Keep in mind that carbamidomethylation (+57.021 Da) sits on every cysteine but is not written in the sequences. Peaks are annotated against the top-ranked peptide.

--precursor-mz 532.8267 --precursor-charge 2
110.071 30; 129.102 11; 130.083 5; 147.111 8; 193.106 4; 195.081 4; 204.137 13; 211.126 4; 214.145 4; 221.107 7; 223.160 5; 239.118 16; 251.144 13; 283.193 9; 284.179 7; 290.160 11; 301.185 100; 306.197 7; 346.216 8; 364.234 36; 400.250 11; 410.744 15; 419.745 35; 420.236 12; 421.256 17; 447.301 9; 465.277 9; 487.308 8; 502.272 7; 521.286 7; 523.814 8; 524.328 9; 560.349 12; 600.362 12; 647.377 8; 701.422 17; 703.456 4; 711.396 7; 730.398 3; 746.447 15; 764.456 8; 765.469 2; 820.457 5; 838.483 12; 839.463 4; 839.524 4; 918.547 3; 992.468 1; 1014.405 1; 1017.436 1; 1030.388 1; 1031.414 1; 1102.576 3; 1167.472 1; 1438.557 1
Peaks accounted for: 147.111 y1 +K, 204.137 y2 +G, 301.185 y3 +P, 400.250 y4 +V, 600.362 y6 +IS, 701.422 y7 +T, 838.483 y8 +H, 419.745 y8²⁺, 364.234 b3 +ILH, 465.277 b4 +T, 764.456 b7 +ISV, 918.547 b9 +PG, 129.102 y1-H2O, 820.457 y8-H2O, 410.744 y8-H2O²⁺, 560.349 b5-H2O, 647.377 b6-H2O, 746.447 b7-H2O, 523.814 p-H2O²⁺, 110.071 imm(H)
Likeliest peptide: ILHTISVPGK
How sure: 0.99
Mods: none; Molecular formula: C49H85N13O13; Calculated mass: 1063.6390 Da; Precursor mass error: -0.1 ppm; Share of listed intensity explained: 64%; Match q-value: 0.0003

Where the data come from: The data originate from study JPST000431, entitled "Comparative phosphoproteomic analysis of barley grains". The protease used was trypsin. Acquired on TripleTOF 5600.